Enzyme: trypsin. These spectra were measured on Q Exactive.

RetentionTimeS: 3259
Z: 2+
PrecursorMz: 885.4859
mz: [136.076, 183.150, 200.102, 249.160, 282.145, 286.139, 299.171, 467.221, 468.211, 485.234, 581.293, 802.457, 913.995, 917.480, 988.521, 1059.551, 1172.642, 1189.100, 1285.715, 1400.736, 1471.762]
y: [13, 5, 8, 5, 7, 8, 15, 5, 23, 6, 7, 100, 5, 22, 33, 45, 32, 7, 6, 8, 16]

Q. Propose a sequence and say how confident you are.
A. QAVADLLAADPAGVVFGR
ID confidence: firm

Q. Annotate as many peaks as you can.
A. y8 at 802.457; y11 at 1059.551; y10 at 988.521; y12 at 1172.642; b5-NH3 at 468.211; y9 at 917.480; y15 at 1471.762; b3 at 299.171; internal-VAD at 286.139; b2 at 200.102; y14 at 1400.736; b3-NH3 at 282.145; b6-NH3 at 581.293; y13 at 1285.715; b5 at 485.234; b5-H2O at 467.221

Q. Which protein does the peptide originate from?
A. Cysteine desulfurase (RAM_22780, A0A9R0NYK1), residues 68 to 85.